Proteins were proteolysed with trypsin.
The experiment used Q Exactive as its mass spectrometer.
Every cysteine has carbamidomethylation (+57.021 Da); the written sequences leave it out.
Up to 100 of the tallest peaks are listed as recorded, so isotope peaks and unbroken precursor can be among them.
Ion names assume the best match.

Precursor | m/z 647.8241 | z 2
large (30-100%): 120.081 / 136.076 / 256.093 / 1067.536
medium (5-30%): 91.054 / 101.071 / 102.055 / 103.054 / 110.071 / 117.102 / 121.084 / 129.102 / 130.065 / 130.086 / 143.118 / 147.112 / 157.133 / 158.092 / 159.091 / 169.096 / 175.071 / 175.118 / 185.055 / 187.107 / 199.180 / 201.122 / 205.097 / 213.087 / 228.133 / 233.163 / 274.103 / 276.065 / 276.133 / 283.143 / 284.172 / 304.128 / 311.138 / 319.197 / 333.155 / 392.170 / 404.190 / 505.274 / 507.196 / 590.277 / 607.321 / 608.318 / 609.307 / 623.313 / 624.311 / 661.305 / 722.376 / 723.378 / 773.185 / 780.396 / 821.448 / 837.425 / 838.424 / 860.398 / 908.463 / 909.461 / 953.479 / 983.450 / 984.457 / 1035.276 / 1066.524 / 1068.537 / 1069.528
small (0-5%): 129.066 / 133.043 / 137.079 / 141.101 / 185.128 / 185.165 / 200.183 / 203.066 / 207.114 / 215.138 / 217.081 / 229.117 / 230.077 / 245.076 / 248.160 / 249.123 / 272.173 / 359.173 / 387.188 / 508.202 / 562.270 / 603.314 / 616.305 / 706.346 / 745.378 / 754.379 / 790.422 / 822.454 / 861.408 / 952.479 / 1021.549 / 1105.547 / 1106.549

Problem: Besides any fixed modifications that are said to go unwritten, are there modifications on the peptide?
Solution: None.

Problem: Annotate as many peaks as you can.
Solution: imm Q 101.071; imm F 120.081; imm F isotope 121.084; y1-H2O+ 129.102; y1-NH3+ 130.086; y1+ 147.112; imm W 159.091; a2+ 175.071; b2-H2O+ 185.055; b2+ 203.066; y2+ 248.160; b3-H2O+ 256.093; b3+ 274.103; int AGF 276.133; y3+ 319.197; int GFQ 333.155; int WAT 359.173; b4+ 387.188; int AGFQ 404.190; y4+ 505.274; y5-NH3+ 616.305; y6+ 780.396; y7+ 837.425; y7+ isotope 838.424; y8+ 908.463; y8+ isotope 909.461; y9+ 1021.549

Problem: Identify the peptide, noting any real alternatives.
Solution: DSAIAGFQWATK
Estimated confidence: near certain

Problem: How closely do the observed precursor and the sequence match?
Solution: Theory gives m/z 647.8250; the error is then -1.3 ppm.

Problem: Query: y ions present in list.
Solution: y1, y2, y3, y4, y6, y7, y8 and y9.

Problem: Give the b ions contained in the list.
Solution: b2, b3 and b4.